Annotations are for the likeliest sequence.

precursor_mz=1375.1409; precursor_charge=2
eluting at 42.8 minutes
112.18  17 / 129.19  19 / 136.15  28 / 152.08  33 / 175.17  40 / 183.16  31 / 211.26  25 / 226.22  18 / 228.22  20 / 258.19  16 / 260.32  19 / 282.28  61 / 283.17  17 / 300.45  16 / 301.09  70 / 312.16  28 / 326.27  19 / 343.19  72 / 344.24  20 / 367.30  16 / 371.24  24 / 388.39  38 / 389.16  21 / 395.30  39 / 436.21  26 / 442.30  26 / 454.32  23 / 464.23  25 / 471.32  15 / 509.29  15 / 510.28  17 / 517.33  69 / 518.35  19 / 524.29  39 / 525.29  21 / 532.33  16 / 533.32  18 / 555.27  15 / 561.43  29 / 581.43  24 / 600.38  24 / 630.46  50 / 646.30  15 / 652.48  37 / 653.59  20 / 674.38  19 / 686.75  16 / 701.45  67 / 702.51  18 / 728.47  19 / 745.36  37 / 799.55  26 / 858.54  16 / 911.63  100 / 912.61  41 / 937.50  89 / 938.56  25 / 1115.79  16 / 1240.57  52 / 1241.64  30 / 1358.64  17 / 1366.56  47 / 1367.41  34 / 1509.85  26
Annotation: 175.17 [y1], 532.33 [y4], 937.50 [y8], 1240.57 [y11], 228.22 [b2], 343.19 [b3], 471.32 [b4], 600.38 [b5], 728.47 [b7], 799.55 [b8], 1509.85 [b14], 211.26 [b2-NH3], 326.27 [b3-NH3], 454.32 [b4-NH3], 129.19 [a1], 858.54 [a9], 1366.56 [prec-H2O++], 136.15 [immonium Y], 938.56 [y8 M+1], 1241.64 [y11 M+1]
Peptide call: RADKEGAASFYVVDTSDFGNSGNWR - 0.90
Error: +5.2 ppm; Cleavages seen: 10 of 24; Protein: Protein YdgH (ydgH, P76177); Neutral mass: 2748.267 Da; Stretches of unproven order: R1-A2, G6-A7, S9-D14, T15-D17, F18-S21, G22-W24

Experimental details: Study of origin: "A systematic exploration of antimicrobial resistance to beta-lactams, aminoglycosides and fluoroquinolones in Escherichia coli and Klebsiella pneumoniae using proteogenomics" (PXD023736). The biological material was derived from Escherichia coli. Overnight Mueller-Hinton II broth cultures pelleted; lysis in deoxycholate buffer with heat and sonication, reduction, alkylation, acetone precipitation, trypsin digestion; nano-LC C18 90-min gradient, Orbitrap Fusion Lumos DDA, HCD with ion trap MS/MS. The digest was prepared with trypsin. Instrument: Orbitrap Fusion Lumos; fragmentation: HCD. The fragment scans are low resolution (about ±0.5 m/z).